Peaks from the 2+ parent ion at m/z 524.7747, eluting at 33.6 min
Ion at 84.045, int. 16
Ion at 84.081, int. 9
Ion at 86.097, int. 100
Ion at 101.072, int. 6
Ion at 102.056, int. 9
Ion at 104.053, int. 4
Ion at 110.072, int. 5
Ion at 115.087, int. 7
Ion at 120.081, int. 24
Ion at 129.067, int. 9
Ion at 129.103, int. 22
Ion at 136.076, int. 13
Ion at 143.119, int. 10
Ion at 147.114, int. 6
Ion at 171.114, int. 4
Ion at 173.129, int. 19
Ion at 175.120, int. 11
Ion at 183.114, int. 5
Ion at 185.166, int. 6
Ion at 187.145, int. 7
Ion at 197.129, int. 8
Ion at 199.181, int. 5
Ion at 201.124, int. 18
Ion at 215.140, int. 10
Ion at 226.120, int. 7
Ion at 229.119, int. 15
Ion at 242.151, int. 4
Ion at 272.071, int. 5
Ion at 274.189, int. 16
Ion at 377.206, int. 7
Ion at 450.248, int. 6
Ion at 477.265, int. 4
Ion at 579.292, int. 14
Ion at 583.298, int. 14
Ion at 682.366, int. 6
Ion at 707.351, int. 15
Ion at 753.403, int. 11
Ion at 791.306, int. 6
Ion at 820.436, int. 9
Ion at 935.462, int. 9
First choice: IDIQEFQR (0.99)
Modified residues: none
Chemical formula: C46H73N13O15
Calculated mass: 1047.5349 Da
Precursor error: -0.1 ppm
Share of listed intensity explained: 53%
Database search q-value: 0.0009
Order taken from the database: F6-Q7
Peak annotations: y(1) = 175.120, y(3) = 450.248, y(4) = 579.292, y(5) = 707.351, y(6) = 820.436, y(7) = 935.462, b(2) = 229.119, a(2) = 201.124, internal IQ = 242.151, immonium E-H2O = 84.045, immonium L/I = 86.097, immonium Q = 101.072, immonium E = 102.056, immonium F = 120.081

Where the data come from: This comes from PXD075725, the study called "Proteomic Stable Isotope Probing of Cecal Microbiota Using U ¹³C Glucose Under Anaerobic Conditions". Recorded for this sample: organism: mouse cecal microbiota; treatment: 100% U-13C glucose labelling; medium: deoxygenated M9 medium with 0.3 g/L sodium thioglycolate; setting: anaerobic incubation. Enzyme: trypsin. The fragmentation method was HCD, and the measurements were made on Orbitrap Fusion Lumos.